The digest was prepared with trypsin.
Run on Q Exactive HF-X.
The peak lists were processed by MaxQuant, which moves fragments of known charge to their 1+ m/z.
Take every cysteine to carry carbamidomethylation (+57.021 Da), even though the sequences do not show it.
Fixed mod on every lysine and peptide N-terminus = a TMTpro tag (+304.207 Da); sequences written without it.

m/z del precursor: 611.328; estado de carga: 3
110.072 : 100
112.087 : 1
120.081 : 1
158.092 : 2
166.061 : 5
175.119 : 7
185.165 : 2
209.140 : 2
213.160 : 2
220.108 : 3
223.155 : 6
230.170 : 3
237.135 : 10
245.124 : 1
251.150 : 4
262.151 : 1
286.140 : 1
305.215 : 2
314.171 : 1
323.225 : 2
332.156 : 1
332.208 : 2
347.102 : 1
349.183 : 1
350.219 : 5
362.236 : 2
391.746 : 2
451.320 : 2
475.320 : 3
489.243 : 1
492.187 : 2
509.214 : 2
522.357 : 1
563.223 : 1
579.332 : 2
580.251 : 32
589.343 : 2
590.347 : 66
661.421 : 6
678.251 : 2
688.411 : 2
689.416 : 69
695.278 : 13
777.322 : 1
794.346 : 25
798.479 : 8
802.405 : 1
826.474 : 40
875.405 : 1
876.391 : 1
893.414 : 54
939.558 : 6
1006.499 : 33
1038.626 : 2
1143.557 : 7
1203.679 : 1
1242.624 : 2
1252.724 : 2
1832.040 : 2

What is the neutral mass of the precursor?
Computed: 1830.962 Da. Method: (m/z − 1.00728) × 3.

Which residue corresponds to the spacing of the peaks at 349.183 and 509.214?
That is a gap of 160.031, so it matches cysteine (C) with carbamidomethylation (residue mass 160.031).

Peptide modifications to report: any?
No modifications to list.

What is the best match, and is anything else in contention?
GLDVHIVVDACSSR
P(correct): 0.99

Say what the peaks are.
175.119 y1 | 262.151 y2 | 349.183 y3 | 509.214 y4 | 580.251 y5 | 695.278 y6 | 794.346 y7 | 893.414 y8 | 1006.499 y9 | 1143.557 y10 | 1242.624 y11 | 362.236 b1 | 475.320 b2 | 590.347 b3 | 689.416 b4 | 826.474 b5 | 939.558 b6 | 1038.626 b7 | 1252.724 b9 | 158.092 y1-17 | 245.124 y2-17 | 332.156 y3-17 | 492.187 y4-17 | 563.223 y5-17 | 678.251 y6-17 | 777.322 y7-17 | 875.405 y8-18 | 876.391 y8-17 | 661.421 a4 | 798.479 a5 | 185.165 IV-28 internal | 209.140 VH-28 internal | 213.160 IV internal | 223.155 HI-28 internal | 237.135 VH internal | 251.150 HI internal | 286.140 VDA internal | 314.171 VVD internal | 347.102 DAC internal | 350.219 VHI internal | 110.072 H immonium | 112.087 R-17 immonium | 305.215 whole tag

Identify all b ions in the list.
b1, b2, b3, b4, b5, b6, b7 and b9.

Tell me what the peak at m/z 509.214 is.
m/z 509.214: y4, the last 4 residues (CSSR), charge 1+.

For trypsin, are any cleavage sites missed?
None.